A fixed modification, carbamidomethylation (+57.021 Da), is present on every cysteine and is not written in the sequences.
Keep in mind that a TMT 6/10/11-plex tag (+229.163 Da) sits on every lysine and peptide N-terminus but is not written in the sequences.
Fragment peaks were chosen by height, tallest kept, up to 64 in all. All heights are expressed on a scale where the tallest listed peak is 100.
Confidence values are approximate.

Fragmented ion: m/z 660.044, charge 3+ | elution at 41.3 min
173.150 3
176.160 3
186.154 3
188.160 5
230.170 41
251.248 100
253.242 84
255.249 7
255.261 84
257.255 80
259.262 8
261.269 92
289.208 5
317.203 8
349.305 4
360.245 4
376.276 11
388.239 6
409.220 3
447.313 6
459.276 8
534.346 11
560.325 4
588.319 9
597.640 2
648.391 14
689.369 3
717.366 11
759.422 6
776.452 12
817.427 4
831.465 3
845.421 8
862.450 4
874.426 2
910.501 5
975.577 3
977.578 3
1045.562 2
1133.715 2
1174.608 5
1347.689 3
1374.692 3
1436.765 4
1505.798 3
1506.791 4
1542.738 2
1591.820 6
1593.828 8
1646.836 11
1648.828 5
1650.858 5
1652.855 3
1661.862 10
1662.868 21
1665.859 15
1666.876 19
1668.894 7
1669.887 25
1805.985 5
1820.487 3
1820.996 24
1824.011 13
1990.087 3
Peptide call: SAAEEQKQNSAK
Certainty: 90%
Elemental formula: C75[13C]12H147N20[15N]3O28 | Bonds covered: 11 of 11 | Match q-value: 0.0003 | From protein: Microtubule-associated protein Jupiter (MGAL_10B036561, A0A8B6CE16) | Residues: 396-407 | Order taken from the database: none
Fragment assignments:
173.150 3 ?
176.160 3 ?
186.154 3 ?
188.160 5 ?
230.170 41 tag ion
251.248 100 ?
253.242 84 ?
255.249 7 ?
255.261 84 ?
257.255 80 ?
259.262 8 ?
261.269 92 ?
289.208 5 a1
317.203 8 b1
349.305 4 ?
360.245 4 a2
376.276 11 y1
388.239 6 b2
409.220 3 ?
447.313 6 y2
459.276 8 b3
534.346 11 y3
560.325 4 a4
588.319 9 b4
597.640 2 ?
648.391 14 y4
689.369 3 a5
717.366 11 b5
759.422 6 y5-NH3
776.452 12 y5
817.427 4 a6
831.465 3 y11++
845.421 8 b6
862.450 4 ?
874.426 2 ?
910.501 5 ?
975.577 3 ?
977.578 3 ?
1045.562 2 ?
1133.715 2 y6
1174.608 5 ?
1347.689 3 ?
1374.692 3 ?
1436.765 4 ?
1505.798 3 ?
1506.791 4 ?
1542.738 2 ?
1591.820 6 ?
1593.828 8 ?
1646.836 11 ?
1648.828 5 ?
1650.858 5 ?
1652.855 3 ?
1661.862 10 ?
1662.868 21 ?
1665.859 15 ?
1666.876 19 ?
1668.894 7 ?
1669.887 25 ?
1805.985 5 ?
1820.487 3 ?
1820.996 24 ?
1824.011 13 ?
1990.087 3 ?

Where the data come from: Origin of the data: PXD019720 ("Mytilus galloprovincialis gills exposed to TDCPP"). The sample analysed here came from Mytilus galloprovincialis. The sample: run type: fraction series; material: gills; mixed conditions: control, solvent control (acetone) and TDCPP 10 µg/L at 7 and 28 days; extract: high pH reversed-phase peptide fraction; fraction: fraction 4. The protein sample was treated with trypsin for digestion. Run on LTQ Orbitrap Elite.